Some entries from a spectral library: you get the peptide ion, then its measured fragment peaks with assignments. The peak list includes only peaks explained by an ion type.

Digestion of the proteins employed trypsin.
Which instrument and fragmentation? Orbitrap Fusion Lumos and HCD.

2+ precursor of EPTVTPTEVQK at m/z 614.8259
#1 102.0543:7 <a1>
#2 129.1016:48 <y1-H2O>
#3 130.0856:14 <y1-NH3>
#4 147.1122:24 <y1>
#5 199.1068:14 <a2>
#6 209.0913:16 <b2-H2O>
#7 257.1598:8 <y2-H2O>
#8 258.1442:23 <y2-NH3>
#9 275.1704:17 <y2>
#10 284.1599:13 <int. TVT-H2O>
#11 302.1705:17 <int. TVT>
#12 310.1389:39 <b3-H2O>
#13 328.1494:9 <b3>
#14 351.1939:10 <y6++>
#15 374.2387:11 <y3>
#16 399.2231:7 <a4>
#17 409.2074:17 <b4-H2O>
#18 427.2184:7 <b4>
#19 510.2544:35 <b5-H2O>
#20 528.2637:7 <b5>
#21 555.2779:8 <int. PTEVQ>
#22 604.3275:6 <y5>
#23 701.3821:100 <y6>
#24 802.4298:66 <y7>
#25 901.4965:8 <y8>
Chance of being right: 99%

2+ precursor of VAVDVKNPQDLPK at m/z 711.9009
#1 129.1018:34 <y1-H2O>
#2 143.1175:23 <a2>
#3 147.1124:16 <y1>
#4 171.1124:54 <b2>
#5 187.1072:6 <int. VD-CO>
#6 215.1025:7 <int. VD>
#7 226.1546:19 <y2-H2O>
#8 228.1703:10 <int. VK>
#9 244.1651:100 <y2>
#10 270.1809:11 <b3>
#11 286.1393:16 <int. AVD>
#12 314.1708:10 <int. VDV>
#13 341.1452:6 <int. PQD>
#14 357.2128:6 <a4>
#15 357.2493:30 <y3>
#16 385.2078:69 <b4>
#17 454.2295:13 <int. PQDL>
#18 455.1882:8 <int. NPQD>
#19 456.2811:12 <a5>
#20 470.2658:11 <y8++>
#21 472.2764:6 <y4>
#22 484.2784:15 <b5>
#23 519.8000:21 <y9++>
#24 577.3140:15 <y10++>
#25 626.8478:27 <y11++>
#26 662.3664:20 <y12++>
#27 697.3867:60 <y6>
#28 703.3911:5 <p-NH3++>
#29 708.4026:5 <b7-H2O>
#30 726.4141:18 <b7>
#31 794.4077:6 <y7-NH3>
#32 811.4302:60 <y7>
#33 939.5244:44 <y8>
#34 1038.5931:17 <y9>
#35 1066.5497:12 <b10>
#36 1153.6184:25 <y10>
#37 1179.6339:16 <b11>
Chance of being right: 99%

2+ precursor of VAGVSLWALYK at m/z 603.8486
#1 86.0960:68 <immonium L/I>
#2 129.1017:59 <y1-H2O>
#3 130.0857:12 <y1-NH3>
#4 136.0752:19 <immonium Y>
#5 143.1174:97 <a2>
#6 147.1123:32 <y1>
#7 159.0913:13 <immonium W>
#8 171.1122:97 <b2>
#9 200.1388:10 <a3>
#10 201.1232:12 <int. SL>
#11 228.1337:100 <b3>
#12 244.1285:11 <int. GVS>
#13 258.1237:8 <int. WA>
#14 299.2072:50 <a4>
#15 310.1758:27 <y2>
#16 327.2025:12 <b4>
#17 371.2068:11 <int. LWA>
#18 387.2016:10 <int. SLW>
#19 423.2603:18 <y3>
#20 458.2387:18 <int. SLWA>
#21 494.2970:23 <y4>
#22 680.3754:32 <y5>
#23 793.4565:10 <y6>
#24 880.4916:67 <y7>
#25 1036.5802:25 <y9>
Chance of being right: 99%

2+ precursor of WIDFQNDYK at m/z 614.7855
#1 86.0961:20 <immonium L/I>
#2 87.0550:6 <immonium N>
#3 120.0804:22 <immonium F>
#4 129.1018:25 <y1-H2O>
#5 130.0859:16 <y1-NH3>
#6 136.0753:58 <immonium Y>
#7 147.1124:27 <y1>
#8 159.0912:53 <immonium W>
#9 272.1752:100 <a2>
#10 300.1701:8 <b2>
#11 310.1755:25 <y2>
#12 539.2448:11 <y4>
#13 650.2781:6 <y5-NH3>
#14 667.3022:7 <y5>
#15 814.3709:17 <y6>
#16 929.3972:46 <y7>
#17 1042.4795:11 <y8>
Chance of being right: 99%

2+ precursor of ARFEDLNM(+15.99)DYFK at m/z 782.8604
#1 120.0801:18 <immonium F>
#2 129.1016:19 <y1-H2O>
#3 130.0857:10 <y1-NH3>
#4 136.0751:19 <immonium Y>
#5 147.1121:16 <y1>
#6 211.1180:5 <b2-NH3>
#7 276.1693:6 <y2-H2O>
#8 294.1801:21 <y2>
#9 457.2428:16 <y3>
#10 497.2251:4 <b8++>
#11 504.2540:5 <b4>
#12 554.7350:4 <b9++>
#13 572.2695:4 <y4>
#14 619.2808:26 <b5>
#15 732.3628:7 <b6>
#16 750.8573:100 <p-CH4SO++>
#17 846.4068:9 <b7>
#18 882.4305:8 <y7-CH4SO>
#19 946.4348:5 <y7>
#20 1044.4697:29 <b9-CH4SO>
#21 1108.4691:17 <b9>
#22 1207.5311:14 <b10-CH4SO>
#23 1271.5308:6 <b10>
#24 1354.6006:7 <b11-CH4SO>
#25 1418.5925:5 <b11>
Chance of being right: 99%